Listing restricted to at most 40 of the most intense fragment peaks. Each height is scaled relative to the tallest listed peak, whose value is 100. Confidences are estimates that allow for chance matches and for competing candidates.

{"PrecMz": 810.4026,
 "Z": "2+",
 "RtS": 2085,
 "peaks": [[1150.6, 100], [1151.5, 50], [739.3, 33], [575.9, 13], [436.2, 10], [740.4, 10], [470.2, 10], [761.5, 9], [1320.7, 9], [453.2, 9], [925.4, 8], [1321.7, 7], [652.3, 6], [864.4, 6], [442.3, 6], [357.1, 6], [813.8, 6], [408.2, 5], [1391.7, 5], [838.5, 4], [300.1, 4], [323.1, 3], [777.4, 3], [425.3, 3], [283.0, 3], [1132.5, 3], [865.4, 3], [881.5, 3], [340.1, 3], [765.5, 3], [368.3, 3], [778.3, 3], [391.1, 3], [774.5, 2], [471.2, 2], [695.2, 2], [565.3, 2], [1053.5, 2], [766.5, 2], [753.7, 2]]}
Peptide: NNAGLPQSVSSSTTTR
Certainty: confident
Alternative assignments: none close
Modifications: none
Theoretical neutral mass: 1618.7911 Da
Precursor error: -0.3 ppm
Share of listed intensity explained: 85%
From protein: RRM domain-containing protein (TCDM_01744, V5BNU6)
Protein positions: 283-298
Taxon: Trypanosoma cruzi
Measured neutral mass: 1618.791 Da
Ion assignments: 565.3 y5, 652.3 y6, 739.3 y7, 838.5 y8, 925.4 y9, 1053.5 y10, 1150.6 y11, 575.9 y11^2, 1320.7 y13, 1391.7 y14, 300.1 b3, 357.1 b4, 470.2 b5, 881.5 b9, 1132.5 y11-H2O, 283.0 b3-NH3, 340.1 b4-NH3, 453.2 b5-NH3, 765.5 b8-NH3, 864.4 b9-NH3, 442.3 a5, 471.2 b5+i, 740.4 y7+i, 865.4 b9-NH3+i, 1151.5 y11+i, 1321.7 y13+i

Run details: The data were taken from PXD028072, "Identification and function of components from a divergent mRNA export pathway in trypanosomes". Taxonomy: Trypanosoma cruzi Dm28c. Recorded for this sample: strain: Dm28c; genotype: wild type. The proteins had been digested by trypsin. What were the spectra measured on? LTQ Orbitrap XL ETD. Fragment tolerance: 0.5 m/z.